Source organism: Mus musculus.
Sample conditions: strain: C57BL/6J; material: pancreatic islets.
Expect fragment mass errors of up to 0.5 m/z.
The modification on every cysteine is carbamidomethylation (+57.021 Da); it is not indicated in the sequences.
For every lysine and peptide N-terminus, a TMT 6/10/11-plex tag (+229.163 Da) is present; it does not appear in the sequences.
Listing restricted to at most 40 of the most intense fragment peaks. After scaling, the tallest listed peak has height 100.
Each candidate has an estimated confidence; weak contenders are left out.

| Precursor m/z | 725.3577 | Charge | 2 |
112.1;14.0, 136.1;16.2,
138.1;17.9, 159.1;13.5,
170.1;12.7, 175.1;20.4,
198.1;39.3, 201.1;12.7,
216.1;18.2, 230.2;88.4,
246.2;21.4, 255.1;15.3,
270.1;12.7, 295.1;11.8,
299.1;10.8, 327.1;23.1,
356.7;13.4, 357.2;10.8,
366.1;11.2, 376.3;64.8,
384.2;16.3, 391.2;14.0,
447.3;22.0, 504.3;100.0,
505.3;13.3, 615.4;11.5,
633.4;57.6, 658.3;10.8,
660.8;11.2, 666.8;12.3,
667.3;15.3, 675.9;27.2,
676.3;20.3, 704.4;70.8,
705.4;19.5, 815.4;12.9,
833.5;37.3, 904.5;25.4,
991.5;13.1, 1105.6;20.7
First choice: N[Deamidated]CQLSDVLDR - low or NCQ[Deamidated]LSDVLDR - very low or DGGYCYEK - very low
Peak labels under the best match:
* 704.4 = y6
* 633.4 = b3
* 833.5 = b5
* 1105.6 = y9
* 175.1 = y1
* 705.4 = y6 isotope
* 815.4 = b5-H2O
* 615.4 = b3-H2O